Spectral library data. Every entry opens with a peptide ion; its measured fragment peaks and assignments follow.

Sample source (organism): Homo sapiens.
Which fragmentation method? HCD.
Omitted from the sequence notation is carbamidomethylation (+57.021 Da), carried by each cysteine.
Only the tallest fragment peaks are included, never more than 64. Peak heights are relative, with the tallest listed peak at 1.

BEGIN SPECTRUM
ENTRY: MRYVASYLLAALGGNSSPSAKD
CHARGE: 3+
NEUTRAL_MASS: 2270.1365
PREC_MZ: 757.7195
| mz | Int. | Ion |
| ----- | ----- | ----- |
| 101.071 | 0.151 |  |
| 102.056 | 0.130 |  |
| 104.053 | 0.221 | imm. M |
| 110.072 | 0.265 |  |
| 115.087 | 0.117 |  |
| 116.071 | 0.185 |  |
| 120.081 | 0.516 |  |
| 129.103 | 0.984 |  |
| 130.050 | 0.120 |  |
| 136.076 | 0.923 | imm. Y |
| 147.077 | 0.279 |  |
| 155.082 | 0.094 |  |
| 157.134 | 0.142 | internal-LA-CO |
| 159.092 | 0.155 |  |
| 166.054 | 0.108 |  |
| 167.082 | 0.124 | internal-SP-H2O |
| 169.134 | 0.106 |  |
| 171.113 | 0.100 | internal-VA |
| 183.150 | 0.109 |  |
| 185.093 | 0.177 | internal-SP |
| 185.129 | 0.150 | internal-LA |
| 200.140 | 0.266 | internal-AK |
| 211.144 | 0.094 |  |
| 213.124 | 0.136 |  |
| 226.119 | 0.082 |  |
| 226.155 | 0.141 |  |
| 227.103 | 0.151 |  |
| 238.119 | 0.133 | internal-PSA-H2O |
| 244.130 | 0.713 | y2-H2O |
| 247.111 | 0.113 |  |
| 256.129 | 0.160 | internal-PSA |
| 260.108 | 0.111 |  |
| 262.140 | 0.276 | y2 |
| 286.123 | 0.157 |  |
| 323.208 | 0.081 |  |
| 333.178 | 0.114 | y3 |
| 357.160 | 0.189 |  |
| 379.198 | 0.081 |  |
| 384.225 | 0.353 | internal-PSAK |
| 420.209 | 0.089 | y4 |
| 436.211 | 0.187 | b7^2 |
| 470.245 | 0.080 |  |
| 478.755 | 0.100 |  |
| 492.753 | 0.212 | b8^2 |
| 517.263 | 0.798 | y5 |
| 604.294 | 0.167 | y6 |
| 621.317 | 0.086 | b5 |
| 690.337 | 0.095 | b6-H2O |
| 708.350 | 0.122 | b6 |
| 805.368 | 0.081 | y8 |
| 841.421 | 0.108 |  |
| 843.423 | 0.171 | a7 |
| 862.391 | 0.163 | y9 |
| 871.415 | 0.761 | b7 |
| 919.414 | 0.606 | y10 |
| 956.504 | 0.203 | a8 |
| 984.499 | 1.000 | b8 |
| 1032.497 | 0.150 | y11 |
| 1069.589 | 0.118 | a9 |
| 1097.583 | 0.229 | b9 |
| 1168.623 | 0.111 | b10 |
| 1169.622 | 0.138 | b10 isotope |
| 1211.666 | 0.138 | a11 |
| 1239.659 | 0.231 | b11 |
END SPECTRUM
Match confidence: 99%